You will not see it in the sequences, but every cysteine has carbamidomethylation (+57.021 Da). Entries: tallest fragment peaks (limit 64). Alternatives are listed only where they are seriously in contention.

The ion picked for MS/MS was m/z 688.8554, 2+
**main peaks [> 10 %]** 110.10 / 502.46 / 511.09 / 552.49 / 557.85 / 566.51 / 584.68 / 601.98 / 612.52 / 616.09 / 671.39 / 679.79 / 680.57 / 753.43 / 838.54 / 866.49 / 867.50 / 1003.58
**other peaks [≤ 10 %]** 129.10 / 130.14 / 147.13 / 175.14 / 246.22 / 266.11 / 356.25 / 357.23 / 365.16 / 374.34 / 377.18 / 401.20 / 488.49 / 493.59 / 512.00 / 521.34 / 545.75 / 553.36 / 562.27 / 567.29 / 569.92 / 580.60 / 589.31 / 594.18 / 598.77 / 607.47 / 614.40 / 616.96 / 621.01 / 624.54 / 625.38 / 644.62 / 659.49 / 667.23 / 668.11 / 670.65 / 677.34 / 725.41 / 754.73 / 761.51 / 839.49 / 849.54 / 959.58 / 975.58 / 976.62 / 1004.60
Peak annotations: 147.13 y_1 | 246.22 y_2 | 374.34 y_3 | 511.09 y_4 | 624.54 y_5 | 761.51 y_6 | 976.62 y_8 | 401.20 b_3 | 502.46 b_4 | 753.43 b_6 | 866.49 b_7 | 1003.58 b_8 | 566.51 b_9(2+) | 356.25 y_3-H2O | 357.23 y_3-NH3 | 959.58 y_8-NH3 | 601.98 y_10-H2O(2+) | 849.54 b_7-NH3 | 725.41 a_6 | 838.54 a_7 | 975.58 a_8 | 616.09 b_10(2+) or b_5 | 679.79 p-H2O(2+) | 110.10 imm H | 512.00 y_4 iso1 | 867.50 b_7 iso1 | 1004.60 b_8 iso1
Peptide: REDTNHLHQVK
Match confidence: 0.99
Other contenders: none
Molecular formula: C57H93N21O19 | Mass error: +0.4 ppm | Intensity explained: 63% | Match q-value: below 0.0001 | Protein's organism: Toxoplasma gondii | Precursor neutral mass: 1375.696 Da

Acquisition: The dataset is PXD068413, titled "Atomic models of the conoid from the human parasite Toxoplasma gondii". organism=Toxoplasma gondii. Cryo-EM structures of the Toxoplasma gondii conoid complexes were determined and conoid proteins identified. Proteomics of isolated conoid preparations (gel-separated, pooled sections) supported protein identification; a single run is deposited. Digestion protease: trypsin. Which instrument? Orbitrap Eclipse. Fragment masses are of low resolution, good to about 0.5 m/z.